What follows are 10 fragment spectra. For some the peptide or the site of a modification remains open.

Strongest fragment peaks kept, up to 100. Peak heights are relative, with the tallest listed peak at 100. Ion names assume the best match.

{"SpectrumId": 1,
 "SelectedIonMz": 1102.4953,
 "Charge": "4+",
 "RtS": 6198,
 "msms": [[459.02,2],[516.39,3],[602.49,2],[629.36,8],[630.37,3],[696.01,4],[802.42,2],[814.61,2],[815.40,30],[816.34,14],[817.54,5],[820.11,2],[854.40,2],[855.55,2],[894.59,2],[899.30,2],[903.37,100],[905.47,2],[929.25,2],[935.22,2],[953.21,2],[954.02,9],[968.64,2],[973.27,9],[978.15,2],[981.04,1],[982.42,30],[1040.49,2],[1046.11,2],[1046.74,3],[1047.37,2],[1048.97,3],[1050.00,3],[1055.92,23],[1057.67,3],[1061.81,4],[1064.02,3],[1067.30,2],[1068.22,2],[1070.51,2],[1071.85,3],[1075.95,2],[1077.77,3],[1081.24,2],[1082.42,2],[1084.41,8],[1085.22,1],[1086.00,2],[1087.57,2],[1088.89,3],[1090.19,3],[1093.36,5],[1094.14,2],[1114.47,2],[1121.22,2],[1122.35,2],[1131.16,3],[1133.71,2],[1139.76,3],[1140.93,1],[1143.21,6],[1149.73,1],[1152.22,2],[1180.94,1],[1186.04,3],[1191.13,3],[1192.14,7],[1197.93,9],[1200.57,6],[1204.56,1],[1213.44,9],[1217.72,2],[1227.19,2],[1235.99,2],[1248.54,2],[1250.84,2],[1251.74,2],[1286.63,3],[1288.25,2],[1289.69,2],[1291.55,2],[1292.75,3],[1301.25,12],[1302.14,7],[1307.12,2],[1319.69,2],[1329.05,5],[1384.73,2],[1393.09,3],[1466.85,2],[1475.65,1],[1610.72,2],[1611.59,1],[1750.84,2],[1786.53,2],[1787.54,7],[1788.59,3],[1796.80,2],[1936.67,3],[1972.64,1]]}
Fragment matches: [(903.37, "y16²⁺"), (954.02, "y17²⁺"), (1055.92, "y19²⁺"), (1143.21, "y21²⁺"), (1200.57, "y22²⁺"), (1235.99, "y23²⁺"), (1329.05, "y25²⁺"), (1393.09, "y26²⁺"), (1466.85, "y27²⁺"), (1197.93, "y34³⁺"), (516.39, "b3"), (629.36, "b4"), (815.40, "b5"), (1114.47, "b8"), (1286.63, "b10"), (1250.84, "b22²⁺"), (1301.25, "b23²⁺"), (982.42, "y18²⁺ or b7-NH3"), (1213.44, "b21-H2O²⁺ or b21-NH3²⁺"), (630.37, "b4 M+1"), (816.34, "b5 M+1")]
Putative peptide: [TMT6plex]-TGQIWPSDGDSTFQGEADSSFGTPPGYGC[Carbamidomethyl]AADQAEEQ[Deamidated]RR via the M+1 peak (0.55); alternatively [TMT6plex]-TGQIWPSDGDSTFQGEADSSFGTPPGYGC[Carbamidomethyl]AADQ[Deamidated]AEEQRR via the M+1 peak (0.30)

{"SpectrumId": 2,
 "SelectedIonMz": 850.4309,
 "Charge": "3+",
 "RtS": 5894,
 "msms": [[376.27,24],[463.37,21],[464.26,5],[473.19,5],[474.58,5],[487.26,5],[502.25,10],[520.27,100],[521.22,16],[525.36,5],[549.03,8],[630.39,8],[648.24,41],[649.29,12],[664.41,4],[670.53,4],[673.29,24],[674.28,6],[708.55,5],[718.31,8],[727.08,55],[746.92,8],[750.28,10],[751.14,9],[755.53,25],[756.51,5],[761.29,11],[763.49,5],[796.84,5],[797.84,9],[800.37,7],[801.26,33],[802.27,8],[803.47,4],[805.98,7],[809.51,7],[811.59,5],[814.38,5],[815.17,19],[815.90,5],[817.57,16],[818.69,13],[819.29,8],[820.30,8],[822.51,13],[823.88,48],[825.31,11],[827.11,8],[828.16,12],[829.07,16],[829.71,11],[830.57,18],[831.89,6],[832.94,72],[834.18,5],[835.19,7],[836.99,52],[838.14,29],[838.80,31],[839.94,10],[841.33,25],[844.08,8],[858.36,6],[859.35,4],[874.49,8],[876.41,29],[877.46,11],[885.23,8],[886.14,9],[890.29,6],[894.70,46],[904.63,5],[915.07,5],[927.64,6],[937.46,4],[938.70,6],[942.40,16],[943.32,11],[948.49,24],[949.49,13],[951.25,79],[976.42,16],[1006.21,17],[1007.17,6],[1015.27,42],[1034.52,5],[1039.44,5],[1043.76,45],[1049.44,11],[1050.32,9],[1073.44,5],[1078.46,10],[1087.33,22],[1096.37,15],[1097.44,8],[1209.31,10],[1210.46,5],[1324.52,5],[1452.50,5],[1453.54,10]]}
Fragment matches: [(376.27, "y1"), (463.37, "y2"), (520.27, "y3"), (648.24, "y4"), (761.29, "y5"), (876.41, "y6"), (1039.44, "y7"), (1096.37, "y8"), (670.53, "y10²⁺"), (750.28, "y11²⁺"), (874.49, "y13²⁺"), (487.26, "b3"), (673.29, "b5"), (948.49, "b7"), (1049.44, "b8"), (1452.50, "b11"), (727.08, "b11²⁺"), (755.53, "b12²⁺"), (836.99, "b13²⁺"), (894.70, "b14²⁺"), (951.25, "b15²⁺"), (1015.27, "b16²⁺"), (1043.76, "b17²⁺"), (1087.33, "b18²⁺"), (502.25, "y3-H2O"), (630.39, "y4-H2O"), (858.36, "y6-H2O"), (801.26, "b6 or y12²⁺"), (844.08, "precursor-H2O³⁺"), (464.26, "y2 M+1"), (521.22, "y3 M+1"), (649.29, "y4 M+1"), (674.28, "b5 M+1"), (877.46, "y6 M+1"), (949.49, "b7 M+1"), (1050.32, "b8 M+1"), (1097.44, "y8 M+1")]
Putative peptide: [TMT6plex]-LGSSVQFTC[Carbamidomethyl]NEGYDLQGSK[TMT6plex] via the M+1 peak (0.99)

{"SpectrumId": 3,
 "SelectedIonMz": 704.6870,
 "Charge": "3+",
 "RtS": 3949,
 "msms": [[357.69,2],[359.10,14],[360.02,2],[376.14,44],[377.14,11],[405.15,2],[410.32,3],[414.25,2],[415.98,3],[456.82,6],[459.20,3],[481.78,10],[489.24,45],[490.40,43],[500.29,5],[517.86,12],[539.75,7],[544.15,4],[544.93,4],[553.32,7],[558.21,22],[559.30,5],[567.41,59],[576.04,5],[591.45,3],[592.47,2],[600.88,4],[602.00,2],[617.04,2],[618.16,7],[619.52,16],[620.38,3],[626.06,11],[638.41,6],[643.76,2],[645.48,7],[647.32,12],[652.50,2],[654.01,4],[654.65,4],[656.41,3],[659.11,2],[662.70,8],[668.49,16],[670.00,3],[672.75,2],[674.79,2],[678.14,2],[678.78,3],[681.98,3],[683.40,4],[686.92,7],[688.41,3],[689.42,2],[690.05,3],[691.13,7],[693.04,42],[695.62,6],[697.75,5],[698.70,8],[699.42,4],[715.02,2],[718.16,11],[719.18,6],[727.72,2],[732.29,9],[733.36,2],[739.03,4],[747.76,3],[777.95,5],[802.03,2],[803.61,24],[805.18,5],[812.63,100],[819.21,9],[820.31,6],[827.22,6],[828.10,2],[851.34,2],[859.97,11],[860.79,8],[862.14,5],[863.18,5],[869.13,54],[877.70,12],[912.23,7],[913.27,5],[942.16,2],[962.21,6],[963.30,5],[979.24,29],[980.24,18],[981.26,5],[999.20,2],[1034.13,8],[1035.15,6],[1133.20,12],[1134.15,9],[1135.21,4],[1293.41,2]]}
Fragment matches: [(376.14, "y1"), (618.16, "y3"), (732.29, "y4"), (819.21, "y5"), (979.24, "y6"), (626.06, "y9²⁺"), (697.75, "y11²⁺"), (877.70, "y14²⁺"), (459.20, "b3"), (558.21, "b4"), (718.16, "b5"), (805.18, "b6"), (862.14, "b7"), (517.86, "b9²⁺"), (1133.20, "b10"), (567.41, "b10²⁺"), (1293.41, "b11"), (647.32, "b11²⁺"), (812.63, "b14²⁺"), (869.13, "b15²⁺"), (359.10, "y1-NH3"), (859.97, "b15-H2O²⁺"), (489.24, "y2 or b8²⁺"), (360.02, "y1-NH3 M+1"), (377.14, "y1 M+1"), (559.30, "b4 M+1"), (719.18, "b5 M+1"), (733.36, "y4 M+1"), (820.31, "y5 M+1"), (980.24, "y6 M+1"), (1134.15, "b10 M+1")]
Putative peptide: [TMT6plex]-AGTVC[Carbamidomethyl]SGN[Deamidated]GVC[Carbamidomethyl]SNELK[TMT6plex] (0.95)

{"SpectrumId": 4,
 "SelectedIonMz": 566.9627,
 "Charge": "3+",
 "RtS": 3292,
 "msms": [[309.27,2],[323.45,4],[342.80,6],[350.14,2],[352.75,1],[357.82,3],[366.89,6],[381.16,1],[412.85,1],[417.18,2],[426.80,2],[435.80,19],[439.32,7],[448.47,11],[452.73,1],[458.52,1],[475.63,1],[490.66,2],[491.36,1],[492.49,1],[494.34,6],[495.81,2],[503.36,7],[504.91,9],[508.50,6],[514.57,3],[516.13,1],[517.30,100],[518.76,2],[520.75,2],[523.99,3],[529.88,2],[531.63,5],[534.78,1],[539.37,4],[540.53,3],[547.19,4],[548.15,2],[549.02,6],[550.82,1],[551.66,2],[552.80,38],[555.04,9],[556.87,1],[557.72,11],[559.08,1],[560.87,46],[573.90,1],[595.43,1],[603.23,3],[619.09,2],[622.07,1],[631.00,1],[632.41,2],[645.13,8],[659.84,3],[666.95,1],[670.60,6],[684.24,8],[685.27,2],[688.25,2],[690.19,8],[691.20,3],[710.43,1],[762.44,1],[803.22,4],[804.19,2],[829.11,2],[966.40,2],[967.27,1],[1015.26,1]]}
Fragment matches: [(603.23, "y5"), (690.19, "y6"), (803.22, "y7"), (435.80, "y11³⁺"), (645.13, "b3"), (448.47, "b5²⁺"), (504.91, "b6²⁺"), (560.87, "precursor-H2O³⁺"), (691.20, "y6 M+1"), (804.19, "y7 M+1")]
Putative peptide: [TMT6plex]-YDHSYLSSVLER via the M+1 peak (0.99)

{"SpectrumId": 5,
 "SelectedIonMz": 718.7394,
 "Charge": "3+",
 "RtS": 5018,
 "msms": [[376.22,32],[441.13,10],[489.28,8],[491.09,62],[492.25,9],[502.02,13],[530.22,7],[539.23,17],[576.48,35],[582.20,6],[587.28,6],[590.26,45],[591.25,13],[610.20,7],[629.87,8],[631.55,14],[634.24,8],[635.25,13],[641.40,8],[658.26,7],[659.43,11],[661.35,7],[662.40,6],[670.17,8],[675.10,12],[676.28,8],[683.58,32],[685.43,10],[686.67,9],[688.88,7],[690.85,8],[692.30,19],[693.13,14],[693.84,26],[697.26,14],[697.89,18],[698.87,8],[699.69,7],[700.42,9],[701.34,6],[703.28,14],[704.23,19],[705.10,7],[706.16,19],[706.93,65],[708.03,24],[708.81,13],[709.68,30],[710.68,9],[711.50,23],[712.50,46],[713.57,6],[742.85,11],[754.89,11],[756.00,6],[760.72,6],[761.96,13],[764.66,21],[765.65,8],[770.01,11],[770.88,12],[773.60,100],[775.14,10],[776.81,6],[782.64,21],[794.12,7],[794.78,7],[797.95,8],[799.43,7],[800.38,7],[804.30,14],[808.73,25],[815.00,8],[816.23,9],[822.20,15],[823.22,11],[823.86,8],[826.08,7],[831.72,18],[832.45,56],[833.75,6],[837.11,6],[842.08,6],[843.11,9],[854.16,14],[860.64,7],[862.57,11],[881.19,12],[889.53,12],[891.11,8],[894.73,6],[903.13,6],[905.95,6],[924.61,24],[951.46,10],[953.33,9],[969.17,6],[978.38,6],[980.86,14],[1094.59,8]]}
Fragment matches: [(376.22, "y1"), (590.26, "y3"), (703.28, "y4"), (804.30, "y5"), (530.22, "y8²⁺"), (587.28, "y9²⁺"), (1094.59, "b9"), (576.48, "b10²⁺"), (782.64, "b14²⁺"), (832.45, "b15²⁺"), (889.53, "b16²⁺"), (773.60, "b14-H2O²⁺"), (491.09, "y2 or a3"), (712.50, "precursor-H2O³⁺"), (591.25, "y3 M+1")]
Putative peptide: [TMT6plex]-AAFGSFAVNGPTTLVDK[TMT6plex] via the M+1 peak (0.99)

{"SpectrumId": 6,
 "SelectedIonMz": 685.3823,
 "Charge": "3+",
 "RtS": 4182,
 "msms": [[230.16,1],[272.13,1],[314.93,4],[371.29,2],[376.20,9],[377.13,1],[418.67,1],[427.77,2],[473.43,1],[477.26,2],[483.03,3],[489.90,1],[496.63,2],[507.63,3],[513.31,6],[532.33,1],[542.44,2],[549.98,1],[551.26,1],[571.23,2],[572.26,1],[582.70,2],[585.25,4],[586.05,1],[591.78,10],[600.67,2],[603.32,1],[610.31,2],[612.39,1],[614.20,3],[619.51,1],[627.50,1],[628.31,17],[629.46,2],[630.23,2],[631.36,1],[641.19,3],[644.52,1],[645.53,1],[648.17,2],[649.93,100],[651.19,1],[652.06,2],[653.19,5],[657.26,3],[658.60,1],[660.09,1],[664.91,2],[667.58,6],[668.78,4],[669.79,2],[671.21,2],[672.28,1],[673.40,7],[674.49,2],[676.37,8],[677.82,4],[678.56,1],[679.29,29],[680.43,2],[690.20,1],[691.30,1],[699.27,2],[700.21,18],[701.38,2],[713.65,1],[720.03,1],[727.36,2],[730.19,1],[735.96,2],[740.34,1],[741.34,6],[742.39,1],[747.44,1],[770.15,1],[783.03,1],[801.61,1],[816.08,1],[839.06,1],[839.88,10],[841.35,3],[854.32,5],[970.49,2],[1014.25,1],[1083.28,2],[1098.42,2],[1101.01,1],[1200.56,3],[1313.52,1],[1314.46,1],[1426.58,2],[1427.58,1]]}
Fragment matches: [(376.20, "y1"), (513.31, "y2"), (628.31, "y3"), (741.34, "y4"), (677.82, "y10²⁺"), (571.23, "b3"), (700.21, "b4"), (507.63, "b7²⁺"), (657.26, "b10²⁺"), (1426.58, "b11"), (839.88, "b13²⁺"), (591.78, "b9-H2O²⁺ or y8-H2O²⁺"), (679.29, "precursor-H2O³⁺"), (377.13, "y1 M+1"), (572.26, "b3 M+1"), (629.46, "y3 M+1"), (701.38, "b4 M+1"), (742.39, "y4 M+1"), (1427.58, "b11 M+1")]
Putative peptide: [TMT6plex]-DLLEPGC[Carbamidomethyl]SVLLN[Deamidated]HK[TMT6plex] (0.98)

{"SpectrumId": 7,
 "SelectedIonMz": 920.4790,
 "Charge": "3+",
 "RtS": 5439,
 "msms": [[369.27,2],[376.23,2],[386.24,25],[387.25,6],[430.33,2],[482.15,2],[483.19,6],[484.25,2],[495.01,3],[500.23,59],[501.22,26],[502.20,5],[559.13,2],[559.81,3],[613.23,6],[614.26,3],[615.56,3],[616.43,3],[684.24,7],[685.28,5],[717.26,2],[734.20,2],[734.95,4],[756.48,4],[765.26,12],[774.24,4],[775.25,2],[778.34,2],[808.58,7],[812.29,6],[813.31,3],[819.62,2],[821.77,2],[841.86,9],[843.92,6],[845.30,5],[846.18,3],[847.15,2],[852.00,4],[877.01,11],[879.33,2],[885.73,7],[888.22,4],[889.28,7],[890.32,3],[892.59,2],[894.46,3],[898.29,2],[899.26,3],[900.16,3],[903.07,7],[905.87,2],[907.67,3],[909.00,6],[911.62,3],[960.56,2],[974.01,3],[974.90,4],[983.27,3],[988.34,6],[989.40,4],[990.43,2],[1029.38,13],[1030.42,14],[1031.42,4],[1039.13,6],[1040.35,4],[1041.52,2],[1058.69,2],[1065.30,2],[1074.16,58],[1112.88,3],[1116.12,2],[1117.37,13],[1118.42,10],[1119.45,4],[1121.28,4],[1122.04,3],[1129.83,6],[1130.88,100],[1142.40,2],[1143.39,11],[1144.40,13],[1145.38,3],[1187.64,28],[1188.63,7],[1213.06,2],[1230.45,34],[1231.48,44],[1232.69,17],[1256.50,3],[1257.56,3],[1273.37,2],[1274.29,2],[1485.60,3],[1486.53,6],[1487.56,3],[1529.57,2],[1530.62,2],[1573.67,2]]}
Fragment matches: [(386.24, "y3"), (500.23, "y4"), (613.23, "y5"), (684.24, "y6"), (983.27, "y9"), (1529.57, "y15"), (765.26, "y15²⁺"), (821.77, "y16²⁺"), (774.24, "b5"), (889.28, "b6"), (988.34, "b7"), (1117.37, "b8"), (1230.45, "b9"), (1485.60, "b12"), (1074.16, "b19²⁺"), (1130.88, "b20²⁺"), (482.15, "y4-H2O"), (1029.38, "b18-H2O²⁺"), (1187.64, "y11 or b21²⁺"), (387.25, "y3 M+1"), (501.22, "y4 M+1"), (614.26, "y5 M+1"), (775.25, "b5 M+1"), (890.32, "b6 M+1"), (989.40, "b7 M+1"), (1118.42, "b8 M+1"), (1530.62, "y15 M+1")]
Putative peptide: [TMT6plex]-SISQEDVELPSASFGGLQ[Deamidated]ALNPNR (0.65); alternatively [TMT6plex]-SISQEDVELPSASFGGLQALN[Deamidated]PNR (0.05); alternatively [TMT6plex]-SISQ[Deamidated]EDVELPSASFGGLQALNPNR (0.05)

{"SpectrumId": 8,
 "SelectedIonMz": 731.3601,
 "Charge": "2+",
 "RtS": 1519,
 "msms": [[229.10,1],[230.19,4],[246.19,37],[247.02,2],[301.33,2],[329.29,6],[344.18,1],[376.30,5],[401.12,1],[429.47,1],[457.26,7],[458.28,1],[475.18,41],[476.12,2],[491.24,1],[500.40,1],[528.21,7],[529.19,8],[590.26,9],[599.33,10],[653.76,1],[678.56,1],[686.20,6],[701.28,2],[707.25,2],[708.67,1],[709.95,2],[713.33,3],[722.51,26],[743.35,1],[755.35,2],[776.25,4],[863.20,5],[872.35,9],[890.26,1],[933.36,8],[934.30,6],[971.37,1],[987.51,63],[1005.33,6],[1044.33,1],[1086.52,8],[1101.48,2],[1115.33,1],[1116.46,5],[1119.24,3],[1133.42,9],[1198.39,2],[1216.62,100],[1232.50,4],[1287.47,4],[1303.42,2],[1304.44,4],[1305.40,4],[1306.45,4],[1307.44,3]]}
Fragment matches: [(246.19, "y2"), (475.18, "y5"), (590.26, "y6"), (776.25, "y8"), (863.20, "y9"), (1005.33, "y11"), (1133.42, "y12"), (329.29, "b1"), (528.21, "b3"), (599.33, "b4"), (686.20, "b5"), (743.35, "b6"), (872.35, "b7"), (987.51, "b8"), (1101.48, "b10"), (1216.62, "b11"), (1287.47, "b12"), (1116.46, "y12-NH3"), (301.33, "a1"), (722.51, "precursor-H2O²⁺"), (476.12, "y5 M+1")]
Putative peptide: [TMT6plex]-VQAASGEN[Deamidated]GGDAR (0.99)

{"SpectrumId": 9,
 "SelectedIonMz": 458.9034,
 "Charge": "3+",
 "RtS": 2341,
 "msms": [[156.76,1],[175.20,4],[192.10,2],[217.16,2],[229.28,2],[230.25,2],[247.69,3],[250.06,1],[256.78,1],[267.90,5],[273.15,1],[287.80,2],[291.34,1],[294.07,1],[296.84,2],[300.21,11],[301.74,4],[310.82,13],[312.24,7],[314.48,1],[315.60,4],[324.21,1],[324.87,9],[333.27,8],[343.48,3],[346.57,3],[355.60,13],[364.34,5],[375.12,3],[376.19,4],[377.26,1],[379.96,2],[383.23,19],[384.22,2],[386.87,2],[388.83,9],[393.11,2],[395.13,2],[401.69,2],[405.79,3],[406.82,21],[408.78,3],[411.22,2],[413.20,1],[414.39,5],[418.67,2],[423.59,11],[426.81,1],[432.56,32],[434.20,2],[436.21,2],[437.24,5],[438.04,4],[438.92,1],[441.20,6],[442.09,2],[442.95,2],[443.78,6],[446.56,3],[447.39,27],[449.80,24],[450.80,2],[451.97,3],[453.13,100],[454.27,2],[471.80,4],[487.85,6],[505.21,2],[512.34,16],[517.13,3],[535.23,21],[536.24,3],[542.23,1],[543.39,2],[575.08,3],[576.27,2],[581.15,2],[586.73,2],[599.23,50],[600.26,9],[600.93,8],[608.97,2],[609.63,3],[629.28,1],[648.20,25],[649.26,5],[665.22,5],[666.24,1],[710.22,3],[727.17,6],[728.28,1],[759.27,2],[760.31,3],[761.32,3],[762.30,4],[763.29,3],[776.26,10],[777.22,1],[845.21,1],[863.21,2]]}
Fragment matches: [(175.20, "y1"), (312.24, "y2"), (383.23, "y3"), (512.34, "y4"), (599.23, "y5"), (300.21, "y5²⁺"), (727.17, "y6"), (535.23, "b2"), (648.20, "b3"), (324.87, "b3²⁺"), (776.26, "b4"), (388.83, "b4²⁺"), (432.56, "b5²⁺"), (600.93, "b8²⁺"), (453.13, "precursor-H2O³⁺"), (384.22, "y3 M+1"), (536.24, "b2 M+1"), (600.26, "y5 M+1"), (649.26, "b3 M+1"), (728.28, "y6 M+1"), (777.22, "b4 M+1")]
Putative peptide: [TMT6plex]-W[Dioxidation]SLQSEAHR (0.90)

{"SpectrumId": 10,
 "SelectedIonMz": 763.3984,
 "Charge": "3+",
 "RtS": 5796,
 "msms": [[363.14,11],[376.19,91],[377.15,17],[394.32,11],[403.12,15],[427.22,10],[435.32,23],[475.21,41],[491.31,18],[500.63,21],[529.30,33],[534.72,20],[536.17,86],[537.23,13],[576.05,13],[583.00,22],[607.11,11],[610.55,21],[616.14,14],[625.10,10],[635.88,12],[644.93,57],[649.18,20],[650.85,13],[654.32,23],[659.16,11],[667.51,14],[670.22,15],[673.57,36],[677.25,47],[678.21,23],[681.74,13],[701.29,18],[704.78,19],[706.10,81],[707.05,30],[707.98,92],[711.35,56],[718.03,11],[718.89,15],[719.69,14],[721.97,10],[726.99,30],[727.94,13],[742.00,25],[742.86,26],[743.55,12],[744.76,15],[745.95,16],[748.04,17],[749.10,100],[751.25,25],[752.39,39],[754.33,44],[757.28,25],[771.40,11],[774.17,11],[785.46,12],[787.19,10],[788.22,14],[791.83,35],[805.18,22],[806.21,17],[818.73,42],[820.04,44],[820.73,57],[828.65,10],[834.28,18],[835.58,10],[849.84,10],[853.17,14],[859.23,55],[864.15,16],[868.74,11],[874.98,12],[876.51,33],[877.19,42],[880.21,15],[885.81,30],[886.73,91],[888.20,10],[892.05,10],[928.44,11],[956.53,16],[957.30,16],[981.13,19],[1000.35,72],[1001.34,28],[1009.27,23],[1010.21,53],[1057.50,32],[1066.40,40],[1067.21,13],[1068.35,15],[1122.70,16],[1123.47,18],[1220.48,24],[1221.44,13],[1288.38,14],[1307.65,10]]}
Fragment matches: [(376.19, "y1"), (536.17, "y2"), (649.18, "y3"), (706.10, "y4"), (834.28, "y5"), (1068.35, "y7"), (616.14, "y8²⁺"), (1288.38, "y9"), (644.93, "y9²⁺"), (701.29, "y10²⁺"), (576.05, "b3"), (774.17, "b5"), (1000.35, "b7"), (1057.50, "b8"), (529.30, "b8²⁺"), (1220.48, "b9"), (1307.65, "b10"), (654.32, "b10²⁺"), (791.83, "b12²⁺"), (820.73, "b13²⁺"), (877.19, "b14²⁺"), (377.15, "y1 M+1"), (537.23, "y2 M+1"), (707.05, "y4 M+1"), (1221.44, "b9 M+1")]
Putative peptide: [TMT6plex]-GW[Dioxidation]APTLIGYSM[Oxidation]QGLC[Carbamidomethyl]K[TMT6plex] (0.85)

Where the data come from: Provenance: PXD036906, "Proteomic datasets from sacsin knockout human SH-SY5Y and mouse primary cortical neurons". The origin of the sample is Mus musculus. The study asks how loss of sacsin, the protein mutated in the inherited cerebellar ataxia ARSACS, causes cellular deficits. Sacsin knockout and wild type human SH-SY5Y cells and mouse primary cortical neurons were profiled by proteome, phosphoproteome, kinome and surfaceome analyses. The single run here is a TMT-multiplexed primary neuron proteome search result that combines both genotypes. The digestion used trypsin. The spectra were recorded with CID fragmentation. MS2 resolution: low (0.5 m/z tolerance).